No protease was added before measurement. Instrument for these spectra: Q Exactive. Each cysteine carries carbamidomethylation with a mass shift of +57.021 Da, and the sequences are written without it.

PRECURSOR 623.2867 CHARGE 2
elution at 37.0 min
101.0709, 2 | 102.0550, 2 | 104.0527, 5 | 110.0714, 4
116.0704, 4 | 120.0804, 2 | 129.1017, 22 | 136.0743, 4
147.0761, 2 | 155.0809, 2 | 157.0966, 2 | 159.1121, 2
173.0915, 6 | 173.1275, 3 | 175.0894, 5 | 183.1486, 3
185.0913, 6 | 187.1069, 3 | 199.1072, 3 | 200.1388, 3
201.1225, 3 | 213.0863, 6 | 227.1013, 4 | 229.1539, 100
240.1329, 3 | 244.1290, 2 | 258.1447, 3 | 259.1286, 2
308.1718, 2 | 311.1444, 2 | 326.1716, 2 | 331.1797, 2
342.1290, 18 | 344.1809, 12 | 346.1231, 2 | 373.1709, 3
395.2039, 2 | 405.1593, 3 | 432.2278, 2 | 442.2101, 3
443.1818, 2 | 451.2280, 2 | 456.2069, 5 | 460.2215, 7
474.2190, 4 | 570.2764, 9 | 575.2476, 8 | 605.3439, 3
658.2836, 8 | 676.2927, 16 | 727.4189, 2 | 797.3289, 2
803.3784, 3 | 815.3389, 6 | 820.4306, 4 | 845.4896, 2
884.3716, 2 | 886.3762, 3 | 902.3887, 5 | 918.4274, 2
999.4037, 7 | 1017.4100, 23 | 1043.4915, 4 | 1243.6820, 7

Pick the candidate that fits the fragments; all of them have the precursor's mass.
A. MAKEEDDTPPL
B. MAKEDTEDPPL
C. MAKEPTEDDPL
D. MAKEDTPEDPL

D
Looking at matched b and y ions, we get 5 for A, 8 for B, 7 for C and 10 for D.

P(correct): 99%
What each peak is: 102.06 = imm E; 104.05 = imm M; 175.09 = a2; 185.09 = internal DP-CO; 199.11 = internal TP; 200.14 = internal AK; 213.09 = internal DP; 227.10 = internal PE; 229.15 = y2; 240.13 = internal KE-H2O; 258.14 = internal KE; 326.17 = y3-H2O; 331.18 = b3; 342.13 = internal PED; 344.18 = y3; 346.12 = internal EDT; 373.17 = internal KED; 432.23 = a4; 442.21 = b4-H2O; 443.18 = b8-NH3 2+; 460.22 = b4; 474.22 = internal KEDT; 570.28 = y5; 575.25 = b5; 658.28 = b6-H2O; 676.29 = b6; 884.37 = b8-H2O; 902.39 = b8; 999.40 = b9-H2O; 1017.41 = b9; 1043.49 = y9